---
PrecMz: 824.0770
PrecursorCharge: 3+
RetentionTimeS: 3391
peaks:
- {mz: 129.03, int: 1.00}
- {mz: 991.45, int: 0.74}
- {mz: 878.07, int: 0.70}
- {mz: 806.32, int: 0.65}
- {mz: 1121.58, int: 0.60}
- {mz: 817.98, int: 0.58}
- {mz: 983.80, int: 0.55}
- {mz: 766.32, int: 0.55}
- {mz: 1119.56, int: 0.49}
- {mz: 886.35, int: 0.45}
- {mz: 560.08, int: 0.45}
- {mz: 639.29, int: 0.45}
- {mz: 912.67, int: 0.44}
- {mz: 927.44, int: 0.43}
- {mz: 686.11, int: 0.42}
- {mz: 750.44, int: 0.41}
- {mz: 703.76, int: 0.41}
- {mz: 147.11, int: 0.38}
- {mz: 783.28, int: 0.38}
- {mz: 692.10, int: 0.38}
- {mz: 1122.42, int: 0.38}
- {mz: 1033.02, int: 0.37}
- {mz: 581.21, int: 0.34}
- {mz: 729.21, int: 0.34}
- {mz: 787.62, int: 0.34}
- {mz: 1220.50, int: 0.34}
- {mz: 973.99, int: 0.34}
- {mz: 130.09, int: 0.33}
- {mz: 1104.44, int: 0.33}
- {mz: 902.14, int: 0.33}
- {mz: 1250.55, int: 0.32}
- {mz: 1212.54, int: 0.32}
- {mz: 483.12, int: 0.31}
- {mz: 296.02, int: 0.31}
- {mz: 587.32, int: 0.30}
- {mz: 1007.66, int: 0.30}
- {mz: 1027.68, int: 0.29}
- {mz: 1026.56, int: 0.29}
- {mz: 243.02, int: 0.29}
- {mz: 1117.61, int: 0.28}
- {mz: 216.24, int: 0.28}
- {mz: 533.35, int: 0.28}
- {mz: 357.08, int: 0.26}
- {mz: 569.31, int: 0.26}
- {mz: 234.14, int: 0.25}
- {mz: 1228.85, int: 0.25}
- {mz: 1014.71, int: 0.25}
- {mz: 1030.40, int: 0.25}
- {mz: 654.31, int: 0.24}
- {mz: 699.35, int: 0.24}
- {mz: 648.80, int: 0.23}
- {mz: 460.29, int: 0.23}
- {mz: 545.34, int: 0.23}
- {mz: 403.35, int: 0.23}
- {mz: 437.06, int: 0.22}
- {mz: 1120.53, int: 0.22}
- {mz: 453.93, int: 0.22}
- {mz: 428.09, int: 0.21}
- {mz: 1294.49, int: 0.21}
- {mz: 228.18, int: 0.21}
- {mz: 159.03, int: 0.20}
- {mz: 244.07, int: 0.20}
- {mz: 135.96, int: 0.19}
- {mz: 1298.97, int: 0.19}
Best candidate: REENYNISDVMSKEEILSVSK
Est. probability: 99%
Modifications: none
Calculated monoisotopic mass: 2469.2057 Da
Mass error: +1.4 ppm
Intensity explained: 30%
Bonds covered: 11 of 20
Precursor neutral mass: 2469.209 Da
Fragment annotation: 129.03 a1+ or y1-H2O+, 135.96 immonium Y, 147.11 y1+, 234.14 y2+, 460.29 b7++, 533.35 y5+, 686.11 y18+++, 692.10 b5+, 729.21 y19+++, 806.32 b6+, 1014.71 y9-H2O+, 1119.56 y10+, 1120.53 y10+ isotope, 1121.58 b9+, 1122.42 b9+ isotope, 1220.50 b10+, 1250.55 y11+

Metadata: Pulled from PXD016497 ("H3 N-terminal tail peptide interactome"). The analysed material came from Xenopus laevis. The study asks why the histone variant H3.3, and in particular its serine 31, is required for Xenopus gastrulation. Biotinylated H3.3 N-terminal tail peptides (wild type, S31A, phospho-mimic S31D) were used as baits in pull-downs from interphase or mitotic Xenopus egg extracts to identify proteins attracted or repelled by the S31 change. Conditions of this sample: material: egg extract; extract: biotinylated H3.3 N-terminal tail peptide pull-down, streptavidin beads. Digest: trypsin. MS/MS on Orbitrap Fusion, fragmentation by HCD. MS2 resolution: low (0.5 m/z tolerance).